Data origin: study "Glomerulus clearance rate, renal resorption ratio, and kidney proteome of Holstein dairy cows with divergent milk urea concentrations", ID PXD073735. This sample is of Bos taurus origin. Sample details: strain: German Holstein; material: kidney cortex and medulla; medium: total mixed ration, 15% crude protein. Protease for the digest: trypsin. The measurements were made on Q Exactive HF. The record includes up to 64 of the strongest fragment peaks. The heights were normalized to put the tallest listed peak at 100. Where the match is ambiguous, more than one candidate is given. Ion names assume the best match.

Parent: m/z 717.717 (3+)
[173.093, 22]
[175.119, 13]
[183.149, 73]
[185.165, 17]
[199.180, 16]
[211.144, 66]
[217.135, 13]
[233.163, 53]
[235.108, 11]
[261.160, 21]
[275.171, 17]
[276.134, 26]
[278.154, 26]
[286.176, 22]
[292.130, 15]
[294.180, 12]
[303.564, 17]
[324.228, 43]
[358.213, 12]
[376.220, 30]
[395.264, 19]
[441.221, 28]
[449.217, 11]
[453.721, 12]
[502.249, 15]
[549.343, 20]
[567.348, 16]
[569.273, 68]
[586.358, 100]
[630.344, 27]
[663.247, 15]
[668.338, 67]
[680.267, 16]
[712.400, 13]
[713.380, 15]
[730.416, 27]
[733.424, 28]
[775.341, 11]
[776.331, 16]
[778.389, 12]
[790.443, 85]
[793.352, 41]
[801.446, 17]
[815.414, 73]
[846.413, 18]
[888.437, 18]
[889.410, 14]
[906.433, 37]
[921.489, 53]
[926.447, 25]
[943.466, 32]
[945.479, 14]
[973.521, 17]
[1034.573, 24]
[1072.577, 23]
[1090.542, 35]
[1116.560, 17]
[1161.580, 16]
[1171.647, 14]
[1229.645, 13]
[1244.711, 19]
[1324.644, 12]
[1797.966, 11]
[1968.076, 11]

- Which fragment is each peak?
  233.163 a2; 261.160 b2; 278.154 y2; 292.130 GAY internal; 324.228 PLL internal; 358.213 b3; 395.264 PLLA internal; 441.221 y3; 567.348 PLLATA internal; 569.273 y5; 815.414 y7; 926.447 y8-NH3; 943.466 y8; 1090.542 y9; 1161.580 y10; 1324.644 y11

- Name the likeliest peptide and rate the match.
  LFPLLATAYAFQFVGAYMK - very strong, 99%
Likely also present: TALLDAAGVASLLTTAEVVVTEIPKEEK, 4+, precursor 717.90. Ions: 173.093 b2; 286.176 b3; 630.344 y5; 713.380 b8; 973.521 y8